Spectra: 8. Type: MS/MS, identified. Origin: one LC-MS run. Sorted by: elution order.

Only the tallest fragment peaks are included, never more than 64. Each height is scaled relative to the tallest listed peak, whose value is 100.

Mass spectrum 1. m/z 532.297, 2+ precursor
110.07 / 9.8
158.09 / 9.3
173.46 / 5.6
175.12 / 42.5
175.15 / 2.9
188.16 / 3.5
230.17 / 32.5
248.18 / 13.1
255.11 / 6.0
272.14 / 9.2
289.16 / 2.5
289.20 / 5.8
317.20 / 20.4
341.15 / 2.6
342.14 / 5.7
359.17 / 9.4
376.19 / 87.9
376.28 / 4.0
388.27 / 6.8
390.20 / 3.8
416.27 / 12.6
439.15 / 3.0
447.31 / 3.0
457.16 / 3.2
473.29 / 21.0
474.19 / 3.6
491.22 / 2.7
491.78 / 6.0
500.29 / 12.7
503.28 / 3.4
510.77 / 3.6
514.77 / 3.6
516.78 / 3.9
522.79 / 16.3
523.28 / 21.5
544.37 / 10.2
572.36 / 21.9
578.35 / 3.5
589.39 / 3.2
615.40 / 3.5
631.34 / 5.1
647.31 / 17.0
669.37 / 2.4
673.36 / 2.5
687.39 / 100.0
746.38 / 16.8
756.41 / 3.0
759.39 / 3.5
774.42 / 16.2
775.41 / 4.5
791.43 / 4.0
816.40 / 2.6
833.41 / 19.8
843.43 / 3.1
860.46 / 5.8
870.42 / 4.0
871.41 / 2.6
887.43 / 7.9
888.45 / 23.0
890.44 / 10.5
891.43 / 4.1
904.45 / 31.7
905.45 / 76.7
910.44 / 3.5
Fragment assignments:
| m/z | ion |
|---|---|
| 175.12 | y1 |
| 289.16 | y2 |
| 376.19 | y3 |
| 491.22 | y4 |
| 647.31 | y6 |
| 746.38 | y7 |
| 317.20 | b1 |
| 416.27 | b2 |
| 473.29 | b3 |
| 572.36 | b4 |
| 687.39 | b5 |
| 774.42 | b6 |
| 158.09 | y1-17 |
| 272.14 | y2-17 |
| 359.17 | y3-17 |
| 474.19 | y4-17 |
| 756.41 | b6-18 |
| 289.20 | a1 |
| 388.27 | a2 |
| 544.37 | a4 |
| 522.79 | prec-18^2+ |
| 523.28 | prec-17^2+ |
| 230.17 | cleaved tag |
First choice: [TMT6plex]-SVGVDSNR via the M+1 peak
Confidence: 0.90
Neutral mass: 1062.579 Da (M+1 peak)
Order not fixed by the main ion series: none

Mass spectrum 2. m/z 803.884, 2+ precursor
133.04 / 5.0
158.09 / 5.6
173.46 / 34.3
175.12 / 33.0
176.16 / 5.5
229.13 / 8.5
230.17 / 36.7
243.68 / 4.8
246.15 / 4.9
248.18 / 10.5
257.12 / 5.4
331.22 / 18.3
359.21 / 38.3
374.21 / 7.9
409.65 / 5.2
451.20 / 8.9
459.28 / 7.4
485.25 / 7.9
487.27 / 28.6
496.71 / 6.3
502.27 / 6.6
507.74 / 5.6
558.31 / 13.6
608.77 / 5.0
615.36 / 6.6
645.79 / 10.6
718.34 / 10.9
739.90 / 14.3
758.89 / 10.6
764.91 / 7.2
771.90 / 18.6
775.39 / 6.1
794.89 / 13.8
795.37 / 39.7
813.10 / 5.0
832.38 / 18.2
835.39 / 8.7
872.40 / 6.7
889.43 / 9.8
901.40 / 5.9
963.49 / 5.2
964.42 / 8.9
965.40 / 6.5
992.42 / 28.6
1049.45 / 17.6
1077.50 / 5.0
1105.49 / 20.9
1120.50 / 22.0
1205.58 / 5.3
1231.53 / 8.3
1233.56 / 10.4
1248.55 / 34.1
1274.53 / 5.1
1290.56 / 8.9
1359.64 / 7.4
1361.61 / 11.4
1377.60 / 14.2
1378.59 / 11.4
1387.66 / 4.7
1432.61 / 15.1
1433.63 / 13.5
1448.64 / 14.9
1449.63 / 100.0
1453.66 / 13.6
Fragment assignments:
| m/z | ion |
|---|---|
| 175.12 | y1 |
| 246.15 | y2 |
| 374.21 | y4 |
| 502.27 | y5 |
| 615.36 | y6 |
| 775.39 | y7 |
| 889.43 | y8 |
| 1049.45 | y9 |
| 1120.50 | y10 |
| 1248.55 | y11 |
| 359.21 | b1 |
| 487.27 | b2 |
| 558.31 | b3 |
| 718.34 | b4 |
| 832.38 | b5 |
| 992.42 | b6 |
| 1105.49 | b7 |
| 1233.56 | b8 |
| 1290.56 | b9 |
| 1361.61 | b10 |
| 158.09 | y1-17 |
| 229.13 | y2-17 |
| 485.25 | y5-17 |
| 872.40 | y8-17 |
| 1231.53 | y11-17 |
| 331.22 | a1 |
| 459.28 | a2 |
| 964.42 | a6 |
| 1077.50 | a7 |
| 794.89 | prec-18^2+ |
| 795.37 | prec-17^2+ |
| 257.12 | internal QGA |
| 133.04 | C(cam) immonium |
| 230.17 | cleaved tag |
First choice: [TMT6plex]-Q[Deamidated]QAC[Carbamidomethyl]NC[Carbamidomethyl]IQGAAR
Confidence: 0.99
Neutral mass: 1605.753 Da
Order not fixed by the main ion series: none

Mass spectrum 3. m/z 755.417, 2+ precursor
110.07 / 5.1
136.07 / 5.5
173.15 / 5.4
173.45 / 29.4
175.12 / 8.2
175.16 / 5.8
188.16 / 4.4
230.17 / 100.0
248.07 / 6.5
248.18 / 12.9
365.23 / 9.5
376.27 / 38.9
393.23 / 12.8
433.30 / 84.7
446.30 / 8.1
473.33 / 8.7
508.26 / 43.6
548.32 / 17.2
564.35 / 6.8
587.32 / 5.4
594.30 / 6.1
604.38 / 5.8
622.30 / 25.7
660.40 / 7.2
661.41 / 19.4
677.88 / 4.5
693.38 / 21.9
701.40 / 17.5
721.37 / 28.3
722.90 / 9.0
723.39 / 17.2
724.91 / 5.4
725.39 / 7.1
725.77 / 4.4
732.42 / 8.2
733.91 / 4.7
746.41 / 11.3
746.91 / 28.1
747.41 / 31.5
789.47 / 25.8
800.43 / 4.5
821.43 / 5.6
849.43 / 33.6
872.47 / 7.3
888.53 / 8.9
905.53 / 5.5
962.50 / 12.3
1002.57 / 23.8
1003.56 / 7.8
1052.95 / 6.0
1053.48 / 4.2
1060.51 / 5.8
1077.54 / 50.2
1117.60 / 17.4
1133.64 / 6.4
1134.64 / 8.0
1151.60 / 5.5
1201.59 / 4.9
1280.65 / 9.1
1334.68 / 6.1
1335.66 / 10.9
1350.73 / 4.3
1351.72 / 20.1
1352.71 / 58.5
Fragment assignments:
| m/z | ion |
|---|---|
| 376.27 | y1 |
| 433.30 | y2 |
| 548.32 | y3 |
| 661.41 | y4 |
| 789.47 | y5 |
| 888.53 | y6 |
| 1002.57 | y7 |
| 1117.60 | y8 |
| 393.23 | b1 |
| 508.26 | b2 |
| 622.30 | b3 |
| 721.37 | b4 |
| 849.43 | b5 |
| 1077.54 | b7 |
| 1060.51 | b7-17 |
| 365.23 | a1 |
| 594.30 | a3 |
| 693.38 | a4 |
| 821.43 | a5 |
| 746.41 | prec-18^2+ |
| 136.07 | Y immonium |
| 230.17 | cleaved tag |
First choice: [TMT6plex]-YN[Deamidated]NVQLDGK[TMT6plex]
Confidence: 0.90
Other candidates: [TMT6plex]-YNDVQLDGK[TMT6plex], probability 0.10
Another sequence also explains some of the peaks.
Neutral mass: 1508.819 Da
Order not fixed by the main ion series: none

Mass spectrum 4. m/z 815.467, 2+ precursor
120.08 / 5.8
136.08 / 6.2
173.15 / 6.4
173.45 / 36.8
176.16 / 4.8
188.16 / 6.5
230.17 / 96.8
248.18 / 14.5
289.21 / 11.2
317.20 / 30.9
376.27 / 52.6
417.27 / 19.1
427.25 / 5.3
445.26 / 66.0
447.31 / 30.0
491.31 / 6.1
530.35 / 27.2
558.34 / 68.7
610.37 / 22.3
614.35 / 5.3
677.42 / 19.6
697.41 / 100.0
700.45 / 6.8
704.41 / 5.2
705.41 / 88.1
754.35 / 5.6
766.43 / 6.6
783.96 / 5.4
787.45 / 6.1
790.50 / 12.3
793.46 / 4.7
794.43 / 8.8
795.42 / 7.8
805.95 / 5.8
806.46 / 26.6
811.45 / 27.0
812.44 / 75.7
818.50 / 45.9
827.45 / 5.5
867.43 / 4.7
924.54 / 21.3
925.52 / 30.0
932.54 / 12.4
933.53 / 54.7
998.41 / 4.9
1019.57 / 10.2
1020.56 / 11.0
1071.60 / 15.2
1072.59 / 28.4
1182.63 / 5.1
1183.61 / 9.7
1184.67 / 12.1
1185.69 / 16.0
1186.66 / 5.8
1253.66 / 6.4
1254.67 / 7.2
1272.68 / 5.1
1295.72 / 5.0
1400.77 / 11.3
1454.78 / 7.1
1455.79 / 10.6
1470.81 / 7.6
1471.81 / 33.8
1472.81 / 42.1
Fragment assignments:
| m/z | ion |
|---|---|
| 376.27 | y1 |
| 447.31 | y2 |
| 610.37 | y3 |
| 697.41 | y4 |
| 812.44 | y5 |
| 925.52 | y6 |
| 1072.59 | y7 |
| 317.20 | b1 |
| 445.26 | b2 |
| 558.34 | b3 |
| 705.41 | b4 |
| 818.50 | b5 |
| 933.53 | b6 |
| 1020.56 | b7 |
| 1183.61 | b8 |
| 1254.67 | b9 |
| 794.43 | y5-18 |
| 1295.72 | y9-18 |
| 427.25 | b2-18 |
| 289.21 | a1 |
| 417.27 | a2 |
| 530.35 | a3 |
| 677.42 | a4 |
| 790.50 | a5 |
| 806.46 | prec-18^2+ |
| 120.08 | F immonium |
| 136.08 | Y immonium |
| 230.17 | cleaved tag |
First choice: [TMT6plex]-SQLFIN[Deamidated]SYAK[TMT6plex]
Confidence: 0.98
From protein: T-complex protein 1 subunit eta (CCT7, Q9SF16)
Protein positions: 434-443
Neutral mass: 1628.919 Da
Order not fixed by the main ion series: none

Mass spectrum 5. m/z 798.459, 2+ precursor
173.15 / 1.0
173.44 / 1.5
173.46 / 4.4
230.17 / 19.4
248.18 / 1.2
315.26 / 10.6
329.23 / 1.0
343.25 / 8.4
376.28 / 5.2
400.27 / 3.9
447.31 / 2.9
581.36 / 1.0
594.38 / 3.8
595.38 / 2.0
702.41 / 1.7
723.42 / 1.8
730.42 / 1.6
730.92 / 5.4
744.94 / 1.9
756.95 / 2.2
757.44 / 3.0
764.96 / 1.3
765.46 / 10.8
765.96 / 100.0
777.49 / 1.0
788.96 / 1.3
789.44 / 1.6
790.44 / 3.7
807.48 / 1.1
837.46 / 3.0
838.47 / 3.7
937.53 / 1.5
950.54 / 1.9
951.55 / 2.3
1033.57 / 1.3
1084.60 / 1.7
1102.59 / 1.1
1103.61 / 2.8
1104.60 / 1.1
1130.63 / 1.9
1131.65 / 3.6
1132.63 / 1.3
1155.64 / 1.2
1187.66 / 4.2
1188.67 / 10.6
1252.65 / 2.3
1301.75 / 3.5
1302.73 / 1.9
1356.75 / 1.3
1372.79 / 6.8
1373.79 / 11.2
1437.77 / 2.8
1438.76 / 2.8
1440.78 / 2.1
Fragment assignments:
| m/z | ion |
|---|---|
| 376.28 | y1 |
| 447.31 | y2 |
| 594.38 | y3 |
| 723.42 | y4 |
| 837.46 | y5 |
| 950.54 | y6 |
| 343.25 | b1 |
| 400.27 | b2 |
| 757.44 | b5 |
| 1130.63 | y8-64 |
| 1187.66 | y9-64 |
| 315.26 | a1 |
| 765.46 | prec-64^2+ |
| 788.96 | prec-17^2+ |
| 230.17 | cleaved tag |
| 765.96 | prec-64^2+ M+1 |
| 838.47 | y5 M+1 |
| 951.55 | y6 M+1 |
| 1188.67 | y9-64 M+1 |
First choice: [TMT6plex]-IGPM[Oxidation]LNEFAK[TMT6plex] via the M+2 peak
Confidence: 0.99
Neutral mass: 1594.903 Da (M+2 peak)
Order not fixed by the main ion series: P3-M4

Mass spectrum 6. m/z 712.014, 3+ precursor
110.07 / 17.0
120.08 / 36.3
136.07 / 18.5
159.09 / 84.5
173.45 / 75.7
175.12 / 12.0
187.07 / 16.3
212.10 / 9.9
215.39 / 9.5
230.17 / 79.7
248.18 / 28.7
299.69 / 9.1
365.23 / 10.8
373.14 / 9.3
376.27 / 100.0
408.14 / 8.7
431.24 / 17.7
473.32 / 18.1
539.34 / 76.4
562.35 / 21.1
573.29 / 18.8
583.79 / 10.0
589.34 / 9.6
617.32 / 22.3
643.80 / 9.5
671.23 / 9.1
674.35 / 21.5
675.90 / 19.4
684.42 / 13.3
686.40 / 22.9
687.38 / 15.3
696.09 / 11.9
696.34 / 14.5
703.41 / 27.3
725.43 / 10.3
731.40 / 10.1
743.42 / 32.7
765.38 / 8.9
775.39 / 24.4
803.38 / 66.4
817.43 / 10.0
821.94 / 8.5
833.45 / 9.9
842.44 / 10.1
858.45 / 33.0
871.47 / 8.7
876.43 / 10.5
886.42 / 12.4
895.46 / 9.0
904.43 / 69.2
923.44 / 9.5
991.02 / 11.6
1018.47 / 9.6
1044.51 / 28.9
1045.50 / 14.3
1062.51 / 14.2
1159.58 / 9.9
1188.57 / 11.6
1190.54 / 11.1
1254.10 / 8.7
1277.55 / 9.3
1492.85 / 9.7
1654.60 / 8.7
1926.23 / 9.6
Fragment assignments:
| m/z | ion |
|---|---|
| 376.27 | y1 |
| 539.34 | y2 |
| 686.40 | y3 |
| 743.42 | y4 |
| 858.45 | y5 |
| 1044.51 | y7 |
| 431.24 | b2 |
| 617.32 | b3 |
| 674.35 | b4 |
| 803.38 | b5 |
| 904.43 | b6 |
| 886.42 | b6-18 |
| 775.39 | a5 |
| 187.07 | internal GE |
| 120.08 | F immonium |
| 136.07 | Y immonium |
| 159.09 | W immonium |
| 230.17 | cleaved tag |
First choice: [TMT6plex]-NSWGETWGEN[Deamidated]GFYK[TMT6plex]
Confidence: 0.90
Neutral mass: 2133.020 Da
Order not fixed by the main ion series: N1-S2, G8-E9

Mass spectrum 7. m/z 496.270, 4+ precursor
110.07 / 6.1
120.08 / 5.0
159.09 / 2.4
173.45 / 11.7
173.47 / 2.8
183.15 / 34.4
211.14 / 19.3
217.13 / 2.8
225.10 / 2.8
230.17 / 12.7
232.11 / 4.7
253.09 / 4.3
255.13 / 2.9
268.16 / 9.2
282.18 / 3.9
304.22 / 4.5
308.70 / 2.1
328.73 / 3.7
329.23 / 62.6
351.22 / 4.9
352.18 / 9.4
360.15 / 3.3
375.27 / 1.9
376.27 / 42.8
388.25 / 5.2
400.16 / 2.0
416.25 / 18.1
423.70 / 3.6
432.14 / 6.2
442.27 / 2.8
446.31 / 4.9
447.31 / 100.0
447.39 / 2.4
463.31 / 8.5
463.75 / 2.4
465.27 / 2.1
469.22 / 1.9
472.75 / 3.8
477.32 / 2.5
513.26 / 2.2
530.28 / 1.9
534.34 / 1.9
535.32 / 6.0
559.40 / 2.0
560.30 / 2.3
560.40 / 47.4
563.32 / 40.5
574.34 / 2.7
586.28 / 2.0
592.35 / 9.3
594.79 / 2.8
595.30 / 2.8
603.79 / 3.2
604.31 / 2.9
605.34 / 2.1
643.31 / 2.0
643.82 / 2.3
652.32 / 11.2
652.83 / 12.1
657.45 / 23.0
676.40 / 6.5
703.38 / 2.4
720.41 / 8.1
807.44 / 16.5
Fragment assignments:
| m/z | ion |
|---|---|
| 376.27 | y1 |
| 463.31 | y2 |
| 592.35 | y3 |
| 720.41 | y4 |
| 807.44 | y5 |
| 472.75 | y6^2+ |
| 603.79 | y8^2+ |
| 652.32 | y9^2+ |
| 416.25 | b1 |
| 563.32 | b2 |
| 676.40 | b3 |
| 574.34 | y3-18 |
| 703.38 | y4-17 |
| 463.75 | y6-18^2+ |
| 594.79 | y8-18^2+ |
| 643.31 | y9-18^2+ |
| 643.82 | y9-17^2+ |
| 388.25 | a1 |
| 535.32 | a2 |
| 360.15 | internal PFD |
| 400.16 | internal FDH |
| 110.07 | H immonium |
| 120.08 | F immonium |
| 159.09 | W immonium |
| 230.17 | cleaved tag |
| 595.30 | y8-18^2+ M+1 |
| 652.83 | y9^2+ M+1 |
First choice: [TMT6plex]-WFLPFDHSQESK[TMT6plex] via the M+3 peak
Confidence: 0.99
Neutral mass: 1981.051 Da (M+3 peak)
Order not fixed by the main ion series: F5-D6

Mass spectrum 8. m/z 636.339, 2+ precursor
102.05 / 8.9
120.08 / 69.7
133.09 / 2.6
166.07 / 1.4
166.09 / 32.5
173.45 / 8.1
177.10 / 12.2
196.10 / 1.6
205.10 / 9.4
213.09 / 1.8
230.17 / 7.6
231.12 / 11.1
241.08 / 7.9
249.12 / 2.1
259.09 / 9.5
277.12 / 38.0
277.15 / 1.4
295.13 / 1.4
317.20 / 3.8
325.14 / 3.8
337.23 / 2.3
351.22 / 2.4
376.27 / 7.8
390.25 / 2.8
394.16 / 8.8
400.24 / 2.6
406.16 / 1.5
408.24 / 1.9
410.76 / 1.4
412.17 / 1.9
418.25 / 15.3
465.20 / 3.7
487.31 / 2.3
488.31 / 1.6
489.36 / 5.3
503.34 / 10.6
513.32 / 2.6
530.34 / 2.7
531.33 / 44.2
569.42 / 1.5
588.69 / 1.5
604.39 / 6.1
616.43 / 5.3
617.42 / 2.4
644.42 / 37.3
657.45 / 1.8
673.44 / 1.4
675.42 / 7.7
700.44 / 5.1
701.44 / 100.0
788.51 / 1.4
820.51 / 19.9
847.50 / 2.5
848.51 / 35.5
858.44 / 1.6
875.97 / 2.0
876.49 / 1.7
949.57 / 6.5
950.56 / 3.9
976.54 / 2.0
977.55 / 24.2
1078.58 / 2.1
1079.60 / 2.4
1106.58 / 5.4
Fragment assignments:
| m/z | ion |
|---|---|
| 166.09 | y1 |
| 295.13 | y2 |
| 317.20 | b1 |
| 418.25 | b2 |
| 531.33 | b3 |
| 644.42 | b4 |
| 701.44 | b5 |
| 848.51 | b6 |
| 977.55 | b7 |
| 1106.58 | b8 |
| 277.12 | y2-18 |
| 406.16 | y3-18 |
| 400.24 | b2-18 |
| 513.32 | b3-18 |
| 390.25 | a2 |
| 503.34 | a3 |
| 820.51 | a6 |
| 177.10 | internal GF-28 |
| 205.10 | internal GF |
| 241.08 | internal EE-18 |
| 259.09 | internal EE |
| 102.05 | E immonium |
| 120.08 | F immonium |
| 230.17 | cleaved tag |
First choice: [TMT6plex]-STLLGFEEF
Confidence: 0.99
Neutral mass: 1270.663 Da
Order not fixed by the main ion series: none

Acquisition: Organism: Arabidopsis thaliana. Conditions of this sample: material: seedling. Proteolysis was carried out with trypsin. Fragment spectra were generated by HCD and measured on Q Exactive.